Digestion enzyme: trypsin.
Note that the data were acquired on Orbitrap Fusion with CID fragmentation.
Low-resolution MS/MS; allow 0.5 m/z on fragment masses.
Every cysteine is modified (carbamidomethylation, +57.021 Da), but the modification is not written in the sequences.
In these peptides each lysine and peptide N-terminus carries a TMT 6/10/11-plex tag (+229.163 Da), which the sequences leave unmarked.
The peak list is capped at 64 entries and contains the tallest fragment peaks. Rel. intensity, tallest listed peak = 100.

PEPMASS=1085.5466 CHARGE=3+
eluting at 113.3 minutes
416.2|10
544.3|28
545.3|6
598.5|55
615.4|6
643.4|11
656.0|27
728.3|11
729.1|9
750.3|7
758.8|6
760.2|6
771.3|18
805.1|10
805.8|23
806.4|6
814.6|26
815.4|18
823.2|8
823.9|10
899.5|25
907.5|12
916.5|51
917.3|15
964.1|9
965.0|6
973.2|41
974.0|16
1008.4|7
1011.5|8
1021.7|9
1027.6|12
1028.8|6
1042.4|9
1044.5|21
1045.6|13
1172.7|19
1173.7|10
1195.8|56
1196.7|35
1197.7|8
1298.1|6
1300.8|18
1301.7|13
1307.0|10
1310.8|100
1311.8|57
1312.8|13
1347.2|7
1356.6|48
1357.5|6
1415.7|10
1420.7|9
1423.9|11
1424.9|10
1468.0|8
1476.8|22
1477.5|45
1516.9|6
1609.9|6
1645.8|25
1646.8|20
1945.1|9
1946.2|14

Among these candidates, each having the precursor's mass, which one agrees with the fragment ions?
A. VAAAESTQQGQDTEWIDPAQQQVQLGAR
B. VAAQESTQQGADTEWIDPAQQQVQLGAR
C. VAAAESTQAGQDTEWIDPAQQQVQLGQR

B, sequence VAAQESTQQGADTEWIDPAQQQVQLGAR.

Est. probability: 0.99
Marked peaks: y4 = 416.2; y5 = 544.3; y6 = 643.4; y7 = 771.3; y8 = 899.5; y9 = 1027.6; y11 = 1195.8; y11++ = 598.5; y12 = 1310.8; y12++ = 656.0; y13 = 1423.9; y14 = 1609.9; y14++ = 805.8; y19++ = 1042.4; b5 = 728.3; b8 = 1044.5; b9 = 1172.7; b10++ = 615.4; b11 = 1300.8; b12 = 1415.7; b13 = 1516.9; b13++ = 758.8; b14 = 1645.8; b14++ = 823.9; b16 = 1945.1; b16++ = 973.2; b22++ = 1307.0; b23++ = 1356.6; b25++ = 1476.8; b14-H2O++ = 814.6; b15-H2O++ = 907.5; b16-H2O++ = 964.1; b17-H2O++ = 1021.7; b23-H2O++ = 1347.2; b25-H2O++ = 1468.0; b7 or b15++ = 916.5; y5 isotope = 545.3; b8 isotope = 1045.6; b9 isotope = 1173.7; y11 isotope = 1196.7; b11 isotope = 1301.7; y12 isotope = 1311.8; y13 isotope = 1424.9; b14 isotope = 1646.8; b16 isotope = 1946.2